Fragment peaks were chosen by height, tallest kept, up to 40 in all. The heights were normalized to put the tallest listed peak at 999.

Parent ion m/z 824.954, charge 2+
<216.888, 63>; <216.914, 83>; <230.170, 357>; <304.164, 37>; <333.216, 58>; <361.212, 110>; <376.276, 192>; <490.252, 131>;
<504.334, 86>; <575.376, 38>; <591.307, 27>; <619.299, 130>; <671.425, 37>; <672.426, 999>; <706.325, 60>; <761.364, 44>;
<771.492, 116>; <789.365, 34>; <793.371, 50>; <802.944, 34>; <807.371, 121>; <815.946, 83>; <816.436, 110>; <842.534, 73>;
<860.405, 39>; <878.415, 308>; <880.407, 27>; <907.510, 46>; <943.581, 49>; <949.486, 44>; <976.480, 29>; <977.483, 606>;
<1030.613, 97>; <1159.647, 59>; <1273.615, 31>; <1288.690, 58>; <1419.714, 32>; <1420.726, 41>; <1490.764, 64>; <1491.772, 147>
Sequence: (tmt)-MEESTAVPAQK(tmt) (near certain, 99%)
Modified residues: a TMT 6/10/11-plex tag on the N-terminus and a TMT 6/10/11-plex tag on K11; Formula: C65[13C]8H123N15[15N]2O23S; Matched intensity: 85%; Backbone bonds with an ion: 10 of 10; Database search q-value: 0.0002; Observed mass: 1647.893 Da
Peak labels:
230.170 whole tag
333.216 a1
361.212 b1
376.276 y1
490.252 b2
504.334 y2
575.376 y3
591.307 a3
619.299 b3
672.426 y4
706.325 b4
771.492 y5
789.365 b5-H2O
807.371 b5
815.946 prec-H2O(2+)
816.436 prec-NH3(2+)
842.534 y6
860.405 b6-H2O
878.415 b6
943.581 y7
949.486 a7
977.483 b7
1030.613 y8
1159.647 y9
1273.615 b10
1288.690 y10

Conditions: The sample analysed here came from Rattus norvegicus. Sample details: material: adenohypophysis; multiplexed conditions: negative control and GnRH (gonadorelin) treated. Enzyme used for proteolysis: trypsin. Fragmentation by HCD; spectra measured on Q Exactive HF.